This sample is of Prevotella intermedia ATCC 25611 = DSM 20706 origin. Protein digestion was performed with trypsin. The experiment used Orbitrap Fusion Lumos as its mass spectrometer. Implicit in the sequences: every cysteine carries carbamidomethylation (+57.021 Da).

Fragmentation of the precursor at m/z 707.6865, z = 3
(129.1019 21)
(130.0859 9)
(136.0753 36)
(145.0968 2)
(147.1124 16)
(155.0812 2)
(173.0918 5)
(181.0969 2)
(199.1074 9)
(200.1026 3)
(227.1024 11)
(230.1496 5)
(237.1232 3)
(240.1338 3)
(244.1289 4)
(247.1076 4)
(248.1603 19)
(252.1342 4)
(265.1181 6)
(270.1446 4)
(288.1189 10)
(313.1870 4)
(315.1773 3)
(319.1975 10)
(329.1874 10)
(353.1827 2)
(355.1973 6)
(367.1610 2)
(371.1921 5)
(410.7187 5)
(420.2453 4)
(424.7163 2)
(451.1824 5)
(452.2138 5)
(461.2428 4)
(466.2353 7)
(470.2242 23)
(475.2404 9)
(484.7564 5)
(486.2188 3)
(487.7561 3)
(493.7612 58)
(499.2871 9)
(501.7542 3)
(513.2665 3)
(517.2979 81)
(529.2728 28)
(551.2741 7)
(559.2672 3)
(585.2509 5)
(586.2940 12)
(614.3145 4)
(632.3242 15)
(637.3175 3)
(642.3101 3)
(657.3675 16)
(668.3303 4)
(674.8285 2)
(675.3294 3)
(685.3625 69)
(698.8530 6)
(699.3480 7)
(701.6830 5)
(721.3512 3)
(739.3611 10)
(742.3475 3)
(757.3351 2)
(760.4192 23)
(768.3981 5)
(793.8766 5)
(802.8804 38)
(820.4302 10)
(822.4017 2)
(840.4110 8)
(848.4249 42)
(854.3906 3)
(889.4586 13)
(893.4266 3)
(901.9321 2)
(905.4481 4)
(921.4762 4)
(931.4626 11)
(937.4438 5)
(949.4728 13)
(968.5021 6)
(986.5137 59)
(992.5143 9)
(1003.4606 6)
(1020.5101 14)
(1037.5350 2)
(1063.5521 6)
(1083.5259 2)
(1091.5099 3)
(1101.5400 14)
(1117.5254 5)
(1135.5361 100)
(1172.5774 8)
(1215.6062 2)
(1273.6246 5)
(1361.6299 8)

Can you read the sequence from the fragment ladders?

The neutral mass is 2120.038 Da for the 3+ precursor at m/z 707.6865.

With water plus a proton (19.018) as the starting point, the y ladder from the C-terminus reads:
y1 147.1124: +128.0946 = K
y2 248.1603: +101.0479 = T
y3 319.1975: +71.0372 = A
y4 420.2453: +101.0478 = T
y5 517.2979: +97.0526 = P
y6 632.3242: +115.0263 = D
y7 760.4192: +128.0950 = K
y8 889.4586: +129.0394 = E
y9 986.5137: +97.0551 = P
y10 1101.5400: +115.0263 = D
y11 1172.5774: +71.0374 = A
y12 1273.6246: +101.0472 = T
From the last y ion to the whole peptide (MH+): 847.42 = a stretch of undetermined residues

b series from the N-terminal end, starting value H+ (1.007):
b? 315.1773: +314.1700 = a gap, perhaps K + W
b? 529.2728: +214.0955 = a gap, perhaps D + V
b? 586.2940: +57.0212 = G
b? 685.3625: +99.0685 = V
b? 848.4249: +163.0624 = Y
b? 949.4728: +101.0479 = T
b? 1020.5101: +71.0373 = A
b? 1135.5361: +115.0260 = D
b? 1361.6299: +226.0938 = a gap, perhaps E + P

The steps fix [314.1700][214.0955]GVYTADPEKDPTATK, where a mass stands for residues that they leave open.

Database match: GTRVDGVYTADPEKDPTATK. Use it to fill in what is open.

314.1700: GTR, 314.170 by calculation
214.0955: VD, 214.095 by calculation
Whole peptide: calculated 2120.039 Da, measured 2120.038.

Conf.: firm
Peak identities: y1 147.1124, y2 248.1603, y3 319.1975, y4 420.2453, y5 517.2979, y6 632.3242, y7 760.4192, y8 889.4586, y9 986.5137, y9^2 493.7612, y10 1101.5400, y10^2 551.2741, y11 1172.5774, y12 1273.6246, y12^2 637.3175, b3 315.1773, b5 529.2728, b6 586.2940, b7 685.3625, b8 848.4249, b8^2 424.7163, b9 949.4728, b9^2 475.2404, b10 1020.5101, b11 1135.5361, b13 1361.6299, b15^2 802.8804, b17^2 901.9321, b18^2 937.4438, y1-H2O 129.1019, y1-NH3 130.0859, y2-H2O 230.1496, y5-H2O 499.2871, y6-H2O 614.3145, y9-H2O 968.5021, y9-H2O^2 484.7564, y10-H2O 1083.5259, b7-NH3 668.3303, b9-H2O 931.4626, b9-H2O^2 466.2353, b10-H2O^2 501.7542, b11-H2O 1117.5254, b11-H2O^2 559.2672, b15-H2O^2 793.8766, a7 657.3675, a8 820.4302, a9 921.4762, a10 992.5143, precursor-H2O^3 701.6830, TA-CO internal 145.0968, TA-H2O internal 155.0812, TA internal 173.0918, PT-H2O internal 181.0969, PT internal 199.1074, PE internal 227.1024, YT-CO internal 237.1232, KD internal 244.1289, YT-H2O internal 247.1076, PTA-H2O internal 252.1342, YT internal 265.1181, PTA internal 270.1446, TAD internal 288.1189, PEK internal 355.1973, VDGV internal 371.1921, YTAD internal 451.1824, DPEK internal 470.2242, imm. Y 136.0753
Likely interfering peptide: QALVNFHESNQK, 2+, precursor 707.85. Ions: b2 200.1026, b3 313.1870, y6 742.3475, y8 1003.4606, y10 1215.6062